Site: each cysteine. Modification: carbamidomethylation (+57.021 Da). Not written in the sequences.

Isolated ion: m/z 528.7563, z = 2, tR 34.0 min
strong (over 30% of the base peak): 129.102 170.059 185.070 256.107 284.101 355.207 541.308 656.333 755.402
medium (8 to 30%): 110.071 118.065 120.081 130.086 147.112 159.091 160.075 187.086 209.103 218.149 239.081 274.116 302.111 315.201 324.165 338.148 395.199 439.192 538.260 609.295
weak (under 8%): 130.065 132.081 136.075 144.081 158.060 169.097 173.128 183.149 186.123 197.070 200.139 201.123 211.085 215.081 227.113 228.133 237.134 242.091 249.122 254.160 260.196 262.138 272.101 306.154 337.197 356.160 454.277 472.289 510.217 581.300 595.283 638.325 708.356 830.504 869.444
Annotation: 110.071: imm. H, 129.102: y1-H2O, 130.086: y1-NH3, 147.112: y1, 159.091: imm. W, 200.139: y2-H2O, 201.123: y2-NH3, 209.103: int HA, 218.149: y2, 237.134: int VH, 274.116: a2, 284.101: b2-H2O, 302.111: b2, 306.154: int SVH-H2O, 324.165: int SVH, 337.197: y3-H2O, 355.207: y3, 395.199: int SVHA, 439.192: int DSVH, 454.277: y4, 541.308: y5, 638.325: y6-H2O, 656.333: y6, 755.402: y7
Interpretation: WN[Deamidated]VDSVHAK
Certainty: confident, 99%
Lower-ranked matches: none
Modifications: deamidation on N2; Formula: C47H69N13O15; Mass error: -5.3 ppm; Share of listed intensity explained: 58%; Bonds covered: 7 of 8; Protein match: Alpha-parvin (PARVA, Q9NVD7); Location: 177-185; Order not fixed by the main ion series: W1-N2

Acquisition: The sample derives from Homo sapiens. The peptides result from digestion with trypsin. Fragmentation was done with HCD.